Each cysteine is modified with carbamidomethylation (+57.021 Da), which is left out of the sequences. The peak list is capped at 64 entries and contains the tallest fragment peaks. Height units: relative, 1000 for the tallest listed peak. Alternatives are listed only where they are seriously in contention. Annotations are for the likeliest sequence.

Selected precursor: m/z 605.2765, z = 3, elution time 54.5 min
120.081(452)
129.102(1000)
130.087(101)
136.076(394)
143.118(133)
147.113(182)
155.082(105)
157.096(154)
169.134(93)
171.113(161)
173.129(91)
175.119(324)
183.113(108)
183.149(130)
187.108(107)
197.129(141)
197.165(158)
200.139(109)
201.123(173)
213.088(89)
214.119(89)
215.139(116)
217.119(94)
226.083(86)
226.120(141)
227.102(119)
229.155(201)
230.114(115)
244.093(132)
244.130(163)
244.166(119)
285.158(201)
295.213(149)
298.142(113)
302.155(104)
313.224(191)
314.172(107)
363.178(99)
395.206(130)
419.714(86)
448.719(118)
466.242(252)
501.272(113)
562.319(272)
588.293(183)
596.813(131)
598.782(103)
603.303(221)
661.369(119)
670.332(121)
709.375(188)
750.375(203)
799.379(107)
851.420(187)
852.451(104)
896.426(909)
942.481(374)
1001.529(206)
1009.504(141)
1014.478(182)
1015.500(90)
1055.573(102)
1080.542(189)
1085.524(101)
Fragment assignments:
  175.119 y1
  395.206 y3
  466.242 y4
  603.303 y5
  302.155 y5(2+)
  750.375 y6
  851.420 y7
  1014.478 y8
  1085.524 y9
  244.093 b2
  598.782 y10-NH3(2+)
  226.083 b2-H2O
  120.081 F immonium
  136.076 Y immonium
Possible peptides:
  QDVEEQAYTFHAYGR 99%
Molecular formula: C80H112N22O27
Theoretical neutral mass: 1812.8067 Da
Matched intensity: 25%
From protein: Synaptobrevin homolog YKT6 (YKT6, A0ABP0DYC0)
Location: 59-73
Neutral mass: 1812.808 Da
Order not shown by the fragments: Q1-D2, V3-Q6, Y13-G14

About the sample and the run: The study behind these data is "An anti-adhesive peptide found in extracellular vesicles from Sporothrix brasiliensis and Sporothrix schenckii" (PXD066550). Species: Sporothrix sp. Proteins were subjected to digestion with trypsin. The instrument in this experiment was Orbitrap Exploris 480; ions were fragmented by HCD.